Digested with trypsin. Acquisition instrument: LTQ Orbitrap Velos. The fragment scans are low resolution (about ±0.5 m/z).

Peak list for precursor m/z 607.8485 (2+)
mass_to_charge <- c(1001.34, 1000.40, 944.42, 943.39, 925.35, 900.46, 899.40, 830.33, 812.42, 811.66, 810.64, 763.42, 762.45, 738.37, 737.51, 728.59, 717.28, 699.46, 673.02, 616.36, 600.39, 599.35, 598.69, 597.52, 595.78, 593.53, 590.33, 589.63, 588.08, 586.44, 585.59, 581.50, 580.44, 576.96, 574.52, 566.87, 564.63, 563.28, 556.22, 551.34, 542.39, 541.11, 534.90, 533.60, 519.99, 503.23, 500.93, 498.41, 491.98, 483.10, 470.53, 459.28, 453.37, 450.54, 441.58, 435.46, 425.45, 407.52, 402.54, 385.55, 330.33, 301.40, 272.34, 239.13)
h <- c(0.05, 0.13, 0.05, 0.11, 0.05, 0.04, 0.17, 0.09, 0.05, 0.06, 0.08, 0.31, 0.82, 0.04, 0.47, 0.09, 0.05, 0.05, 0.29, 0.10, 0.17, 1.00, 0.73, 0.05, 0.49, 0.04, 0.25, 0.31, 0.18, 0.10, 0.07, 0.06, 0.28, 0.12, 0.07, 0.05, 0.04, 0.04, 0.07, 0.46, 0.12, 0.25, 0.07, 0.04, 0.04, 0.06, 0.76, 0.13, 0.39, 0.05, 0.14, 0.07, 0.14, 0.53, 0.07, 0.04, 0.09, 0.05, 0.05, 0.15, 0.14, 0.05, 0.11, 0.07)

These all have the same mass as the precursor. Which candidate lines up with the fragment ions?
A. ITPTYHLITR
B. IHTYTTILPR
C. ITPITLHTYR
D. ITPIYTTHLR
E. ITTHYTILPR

It's E: ITTHYTILPR. Looking at matched b and y ions, we get 4 for A, 10 for B, 4 for C, 5 for D and 15 for E.

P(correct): 0.99
Fragment matches:
272.34,y2
450.54,y7^2
453.37,b4
498.41,y4
500.93,y8^2
542.39,y9-18^2
551.34,y9^2
598.69,precursor-18^2
599.35,y5
600.39,y5 13C
616.36,b5
699.46,b6-18
717.28,b6
762.45,y6
763.42,y6 13C
830.33,b7
899.40,y7
900.46,y7 13C
943.39,b8
944.42,b8 13C
1000.40,y8
1001.34,y8 13C